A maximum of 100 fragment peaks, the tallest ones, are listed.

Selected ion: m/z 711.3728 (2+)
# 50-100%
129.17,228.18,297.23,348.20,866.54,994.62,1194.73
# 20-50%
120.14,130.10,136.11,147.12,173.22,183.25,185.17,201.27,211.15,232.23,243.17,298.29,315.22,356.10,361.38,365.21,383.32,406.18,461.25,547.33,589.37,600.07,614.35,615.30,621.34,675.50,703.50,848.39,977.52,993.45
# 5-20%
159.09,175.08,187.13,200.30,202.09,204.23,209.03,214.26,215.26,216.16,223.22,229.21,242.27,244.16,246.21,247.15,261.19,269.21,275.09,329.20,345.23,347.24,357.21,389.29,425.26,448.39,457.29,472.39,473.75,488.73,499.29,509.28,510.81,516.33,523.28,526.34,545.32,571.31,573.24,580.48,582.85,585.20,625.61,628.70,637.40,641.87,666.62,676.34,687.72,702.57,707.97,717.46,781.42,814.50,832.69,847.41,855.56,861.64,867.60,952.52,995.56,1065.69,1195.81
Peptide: INSLQYNQLSNK
Estimated confidence: high
Modifications: none
Calculated mass: 1420.7310 Da
Bonds covered: 10 of 11
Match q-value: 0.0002
Order not shown by the fragments: I1-N2
Peak identities: 129.17 y1-H2O; 136.11 imm(Y); 147.12 y1; 211.15 b2-NH3; 228.18 b2; 243.17 y2-H2O; 261.19 y2; 297.23 b3-H2O; 315.22 b3; 348.20 y3; 461.25 y4; 589.37 y5; 702.57 parent-H2O++; 703.50 y6; 866.54 y7; 867.60 y7 13C; 977.52 y8-NH3; 994.62 y8; 995.56 y8 13C; 1194.73 y10; 1195.81 y10 13C

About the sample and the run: Derived from Buchnera aphidicola str. APS (Acyrthosiphon pisum). Tests a procedure to isolate flagellum basal body complexes from the membrane of the aphid endosymbiont Buchnera aphidicola. Samples were taken at five successive purification steps (lysate, pH 10, first spin, third spin, final pellet) and analysed by proteomics to follow the enrichment of flagellum-related proteins. Cleavage enzyme: trypsin. The instrument was Orbitrap Fusion. MS2 resolution: low (0.5 m/z tolerance).